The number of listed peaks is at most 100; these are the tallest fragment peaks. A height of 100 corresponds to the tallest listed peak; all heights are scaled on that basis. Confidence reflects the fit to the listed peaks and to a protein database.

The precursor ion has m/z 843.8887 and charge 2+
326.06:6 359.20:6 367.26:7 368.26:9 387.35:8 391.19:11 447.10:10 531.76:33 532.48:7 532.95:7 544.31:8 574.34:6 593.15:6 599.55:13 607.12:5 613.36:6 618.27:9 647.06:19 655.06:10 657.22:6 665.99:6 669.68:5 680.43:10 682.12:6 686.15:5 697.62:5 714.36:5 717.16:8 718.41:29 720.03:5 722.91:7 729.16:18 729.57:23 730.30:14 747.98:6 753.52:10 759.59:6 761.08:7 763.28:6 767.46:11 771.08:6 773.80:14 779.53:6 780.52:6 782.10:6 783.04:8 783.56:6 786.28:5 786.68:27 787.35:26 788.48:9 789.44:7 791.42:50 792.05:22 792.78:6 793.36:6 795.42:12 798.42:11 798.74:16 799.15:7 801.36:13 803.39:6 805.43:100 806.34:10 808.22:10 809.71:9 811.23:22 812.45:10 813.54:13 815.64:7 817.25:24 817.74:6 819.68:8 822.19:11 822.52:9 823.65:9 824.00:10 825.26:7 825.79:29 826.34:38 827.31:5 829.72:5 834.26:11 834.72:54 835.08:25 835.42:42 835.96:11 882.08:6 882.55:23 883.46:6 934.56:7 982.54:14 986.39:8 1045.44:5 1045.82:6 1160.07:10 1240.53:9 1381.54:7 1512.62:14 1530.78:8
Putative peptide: AYC[+57.0215]TETRPFNQGSR
Est. probability: 0.90
Elemental formula: C70H107N23O24S; Backbone bonds with an ion: 5 of 13; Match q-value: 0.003; Measured neutral mass: 1685.763 Da; Stretches of unproven order: A1-C3, T4-E5, T6-R7, P8-N10, Q11-S13
Explained peaks: a3 367.26, y4 447.10, y9 2+ 531.76, y5-NH3 544.31, b5-H2O 607.12, y11 2+ 647.06, y7-H2O 787.35, y7-H2O isotope 788.48, y7 805.43, y7 isotope 806.34, parent-H2O 2+ 834.72, b7 882.55, b7 isotope 883.46, b10 1240.53, b13 1512.62

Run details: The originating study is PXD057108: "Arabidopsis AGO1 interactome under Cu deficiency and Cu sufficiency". Species of origin: Arabidopsis thaliana. Recorded for this sample: strain: Col-0; material: seedlings; time: 12 days growth; extract: Strep-Tactin affinity purification of TST-AGO1 complexes. The digestion used trypsin. Which instrument and fragmentation? Orbitrap Fusion and CID. Fragments were measured at unit resolution, so match them within 0.5 m/z.